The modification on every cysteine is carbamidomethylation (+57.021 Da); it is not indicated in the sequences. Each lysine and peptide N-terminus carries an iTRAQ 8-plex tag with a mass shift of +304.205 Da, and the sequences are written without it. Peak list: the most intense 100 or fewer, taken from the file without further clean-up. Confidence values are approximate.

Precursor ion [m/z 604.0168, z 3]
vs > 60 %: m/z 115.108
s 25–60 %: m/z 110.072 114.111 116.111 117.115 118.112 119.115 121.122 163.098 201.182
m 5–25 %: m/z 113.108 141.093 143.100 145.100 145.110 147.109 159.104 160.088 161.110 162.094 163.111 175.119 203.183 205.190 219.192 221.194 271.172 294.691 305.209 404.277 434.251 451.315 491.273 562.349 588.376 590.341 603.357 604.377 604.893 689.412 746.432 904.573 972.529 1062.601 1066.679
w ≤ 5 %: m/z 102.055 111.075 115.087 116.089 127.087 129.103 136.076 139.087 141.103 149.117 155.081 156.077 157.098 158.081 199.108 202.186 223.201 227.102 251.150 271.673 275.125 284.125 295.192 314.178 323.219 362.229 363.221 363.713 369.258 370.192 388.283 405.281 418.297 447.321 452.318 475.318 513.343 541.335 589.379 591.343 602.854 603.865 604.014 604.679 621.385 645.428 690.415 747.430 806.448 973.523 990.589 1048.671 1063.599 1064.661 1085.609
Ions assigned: 115.11 (reporter ion), 110.07 (Imm-H), 116.11 (reporter ion), 114.11 (reporter ion), 117.12 (reporter ion), 119.12 (reporter ion), 121.12 (reporter ion), 118.11 (reporter ion), 113.11 (reporter ion), 451.32 (y1), 590.34 (b3), 588.38 (y2), 294.69 (y2 2+), 305.21 (cleaved tag), 689.41 (b4), 491.27 (b2), 746.43 (b5), 972.53 (b7), 562.35 (a3), 434.25 (b1), 363.22 (y3 2+), 589.38 (y2 isotope), 452.32 (y1 isotope), 591.34 (b3 isotope), 284.13 (int(GPE)), 102.06 (Imm-E), 1085.61 (b8), 973.52 (b7 isotope), 604.01 (precursor 3+), 111.08 (Imm-H isotope), 690.42 (b4 isotope), 747.43 (b5 isotope), 295.19 (y2 2+ isotope)
Sequence: EGVVGPELHHK, 99%
Molecular formula: C67[13C]14H132N22[15N]2O22 | Explained intensity: 57% | Bonds covered: 9 of 10 | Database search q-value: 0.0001 | From protein: Plectin (PLEC, Q15149) | Organism: Homo sapiens

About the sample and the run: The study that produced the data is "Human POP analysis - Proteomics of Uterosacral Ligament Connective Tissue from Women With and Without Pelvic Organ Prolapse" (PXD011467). Organism of origin: Homo sapiens. The study looks for proteins that differ in uterosacral ligament connective tissue between women with pelvic organ prolapse and control women. Tissue from four prolapse patients and four controls was labelled with iTRAQ, and the labelled samples were pooled and analysed together; candidates were checked by western blot. Sample conditions: material: uterosacral ligament connective tissue. For digestion, trypsin was used. The peptides were measured on Q Exactive.